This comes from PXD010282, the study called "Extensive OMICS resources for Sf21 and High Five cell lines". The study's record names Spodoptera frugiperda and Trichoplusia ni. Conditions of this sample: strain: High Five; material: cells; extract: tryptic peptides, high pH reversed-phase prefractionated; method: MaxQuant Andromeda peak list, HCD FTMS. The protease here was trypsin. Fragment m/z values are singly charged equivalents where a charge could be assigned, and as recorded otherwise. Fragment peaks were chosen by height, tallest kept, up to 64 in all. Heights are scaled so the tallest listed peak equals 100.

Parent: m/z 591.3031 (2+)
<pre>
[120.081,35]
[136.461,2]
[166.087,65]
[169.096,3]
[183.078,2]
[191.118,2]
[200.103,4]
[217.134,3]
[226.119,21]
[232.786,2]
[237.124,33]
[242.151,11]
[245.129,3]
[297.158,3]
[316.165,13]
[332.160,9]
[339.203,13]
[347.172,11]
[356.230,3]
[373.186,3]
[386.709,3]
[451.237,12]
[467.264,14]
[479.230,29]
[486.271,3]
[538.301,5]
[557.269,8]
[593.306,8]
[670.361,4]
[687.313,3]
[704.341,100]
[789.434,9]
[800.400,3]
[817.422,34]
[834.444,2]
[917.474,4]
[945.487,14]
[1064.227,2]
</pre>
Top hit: FPAYPQIQAF
Posterior probability: 0.99
Theoretical neutral mass: 1180.5917 Da
Mass error: -0.0 ppm
Cleavages seen: 7 of 9
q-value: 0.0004
Measured neutral mass: 1180.592 Da
Order taken from the database: F1-P2, P5-Q6
Identified fragments:
120.081	immonium F
166.087	y1
169.096	PA internal
200.103	QA internal
217.134	a2
226.119	PQ internal
237.124	y2
242.151	QI internal
245.129	b2
316.165	b3
332.160	PAY internal
339.203	PQI internal
347.172	y3-H2O
451.237	a4
467.264	PQIQ internal
479.230	b4
538.301	PQIQA internal
557.269	PAYPQ internal
670.361	PAYPQI internal
687.313	b6-NH3
704.341	b6
789.434	a7
800.400	b7-NH3
817.422	b7
945.487	b8